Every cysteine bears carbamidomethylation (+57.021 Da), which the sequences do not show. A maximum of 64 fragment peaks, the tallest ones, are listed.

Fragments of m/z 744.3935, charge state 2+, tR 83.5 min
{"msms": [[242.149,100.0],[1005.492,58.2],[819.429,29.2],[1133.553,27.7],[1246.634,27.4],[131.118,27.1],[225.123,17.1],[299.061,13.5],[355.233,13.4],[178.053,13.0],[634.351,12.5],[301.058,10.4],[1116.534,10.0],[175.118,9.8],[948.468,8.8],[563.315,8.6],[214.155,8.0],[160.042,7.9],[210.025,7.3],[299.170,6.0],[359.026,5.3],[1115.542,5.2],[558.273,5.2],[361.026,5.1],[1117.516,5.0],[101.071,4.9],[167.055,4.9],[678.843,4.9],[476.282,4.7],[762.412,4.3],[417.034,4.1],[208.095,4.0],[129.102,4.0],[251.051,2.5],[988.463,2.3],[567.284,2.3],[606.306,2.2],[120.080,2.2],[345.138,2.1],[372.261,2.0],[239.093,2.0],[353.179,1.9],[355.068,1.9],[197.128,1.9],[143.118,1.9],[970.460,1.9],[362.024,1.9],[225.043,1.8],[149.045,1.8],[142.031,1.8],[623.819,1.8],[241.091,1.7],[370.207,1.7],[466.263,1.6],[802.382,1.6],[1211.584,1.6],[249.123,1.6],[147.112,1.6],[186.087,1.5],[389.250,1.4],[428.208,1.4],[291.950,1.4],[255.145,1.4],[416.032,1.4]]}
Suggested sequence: LQIQGEGQASSTIR - firm, 99%
Theoretical neutral mass: 1486.7740 Da
Error: -1.0 ppm
Organism: Mus musculus
Neutral mass: 1486.772 Da
Residues whose order the peaks leave open: L1-Q2, T12-I13
Ions assigned:
| m/z | ion |
|---|---|
| 101.071 | imm Q |
| 175.118 | y1 |
| 186.087 | int(QG) |
| 214.155 | a2 |
| 225.123 | b2-NH3 |
| 242.149 | b2 |
| 299.170 | int(IQG) |
| 355.233 | b3 |
| 370.207 | int(QIQ) |
| 389.250 | y3 |
| 466.263 | b4-NH3 |
| 476.282 | y4 |
| 558.273 | y11-H2O 2+ |
| 563.315 | y5 |
| 567.284 | y11 2+ |
| 623.819 | y12 2+ |
| 634.351 | y6 |
| 678.843 | y13-H2O 2+ |
| 762.412 | y7 |
| 819.429 | y8 |
| 948.468 | y9 |
| 988.463 | y10-NH3 |
| 1005.492 | y10 |
| 1115.542 | y11-H2O |
| 1116.534 | y11-NH3 |
| 1133.553 | y11 |
| 1246.634 | y12 |

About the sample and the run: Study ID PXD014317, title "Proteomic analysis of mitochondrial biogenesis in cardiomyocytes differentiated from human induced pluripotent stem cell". Organisms in this study: Homo sapiens and Mus musculus. Recorded for this sample: material: heart; time: adult (90 days); extract: mitochondria-enriched protein extract. Peptides were produced with trypsin as the protease. Data were collected on Q Exactive.